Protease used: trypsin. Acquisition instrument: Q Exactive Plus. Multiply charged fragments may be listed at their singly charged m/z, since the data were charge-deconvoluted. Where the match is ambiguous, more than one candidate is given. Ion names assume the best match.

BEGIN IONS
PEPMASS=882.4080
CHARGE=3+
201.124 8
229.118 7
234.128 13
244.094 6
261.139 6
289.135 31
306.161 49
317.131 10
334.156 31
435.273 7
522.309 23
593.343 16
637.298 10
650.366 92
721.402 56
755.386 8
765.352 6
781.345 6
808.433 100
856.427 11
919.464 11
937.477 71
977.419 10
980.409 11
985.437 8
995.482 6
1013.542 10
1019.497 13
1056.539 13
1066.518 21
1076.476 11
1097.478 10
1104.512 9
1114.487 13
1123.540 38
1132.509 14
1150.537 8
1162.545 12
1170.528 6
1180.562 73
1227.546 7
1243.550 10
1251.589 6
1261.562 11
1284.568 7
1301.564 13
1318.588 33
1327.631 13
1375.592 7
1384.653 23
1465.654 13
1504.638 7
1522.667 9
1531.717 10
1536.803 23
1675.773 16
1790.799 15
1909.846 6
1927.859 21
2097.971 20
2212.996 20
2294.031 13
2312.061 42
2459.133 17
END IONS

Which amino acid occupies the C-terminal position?
Arginine, R.

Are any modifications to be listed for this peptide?
None to report.

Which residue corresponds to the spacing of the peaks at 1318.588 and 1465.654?
Gap of 147.066 observed, consistent with residue mass 147.068 for phenylalanine (F).

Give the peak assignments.
808.433 y8; 650.366 y6; 1180.562 y12; 937.477 y9; 721.402 y7; 306.161 a2; 2312.061 y23; 1123.540 y11; 1318.588 b12; 334.156 b2; 522.309 y4; 1384.653 y14; 1927.859 y19; 1066.518 y10; 2212.996 y22; 2097.971 y21; 2459.133 y24; 1675.773 y17; 593.343 y5; 1790.799 y18; 1465.654 b13; 1327.631 y13; 1162.545 y12-H2O; 919.464 y9-H2O; 1261.562 b11; 1531.717 y15; 1243.550 b11-H2O; 1522.667 b14; 435.273 y3; 244.094 internal GGE; 781.345 b15-H2O++; 1909.846 y19-H2O

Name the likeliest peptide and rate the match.
* WFVDGLHDGSFGFGGEESAGASFLR (99%)

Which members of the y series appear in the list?
y3, y4, y5, y6, y7, y8, y9, y10, y11, y12, y13, y14, y15, y17, y18, y19, y21, y22, y23 and y24.

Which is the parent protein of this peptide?
Phosphoglucomutase (TUM16652_25720, A0ABD0BV96), residues 375 to 399 (other genes whose proteins hold it: 5).

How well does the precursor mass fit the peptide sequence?
The m/z calculates to 882.4067, so the error is +1.5 ppm.

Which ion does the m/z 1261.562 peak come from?
m/z 1261.562 corresponds to b11, i.e. the first 11 residues (WFVDGLHDGSF), charge 1+.